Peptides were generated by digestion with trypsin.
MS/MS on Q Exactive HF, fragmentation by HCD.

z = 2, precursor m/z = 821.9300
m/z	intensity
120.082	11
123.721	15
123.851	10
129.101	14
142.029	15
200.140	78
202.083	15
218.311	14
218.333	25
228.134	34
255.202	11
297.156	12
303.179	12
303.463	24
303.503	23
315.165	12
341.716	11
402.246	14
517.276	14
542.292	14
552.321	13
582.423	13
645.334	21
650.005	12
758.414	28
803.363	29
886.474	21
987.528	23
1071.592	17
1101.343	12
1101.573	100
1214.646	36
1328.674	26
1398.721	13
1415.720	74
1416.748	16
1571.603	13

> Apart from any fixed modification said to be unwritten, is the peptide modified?
The answer is no.

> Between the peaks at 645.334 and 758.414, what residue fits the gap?
The two peaks differ by 113.080; this matches leucine or isoleucine (L/I), residue mass 113.084.

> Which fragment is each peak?
y2 +QR 303.179, y3 +V 402.246, y4 +D 517.276, y5 +Q 645.334, y6 +L 758.414, y7 +Q 886.474, y8 +T 987.528, y9 +N 1101.573, y10 +I 1214.646, y12 +SN 1415.720, b2 +NI 228.134, b3 +S 315.165, b5 +NI 542.292, b3-H2O 297.156, a2 200.140, int(SN) 202.083

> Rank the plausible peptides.
NISNINTQLQDVQR - 99%

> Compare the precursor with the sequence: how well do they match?
Calc. m/z 821.9290, error +1.2 ppm.

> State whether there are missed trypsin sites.
Zero missed sites.

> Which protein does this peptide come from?
Secretory 22, isoform B (Sec22, M9PGI6), residues 134 to 147 (shared; other genes: 1).

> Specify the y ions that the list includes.
y2, y3, y4, y5, y6, y7, y8, y9, y10 and y12.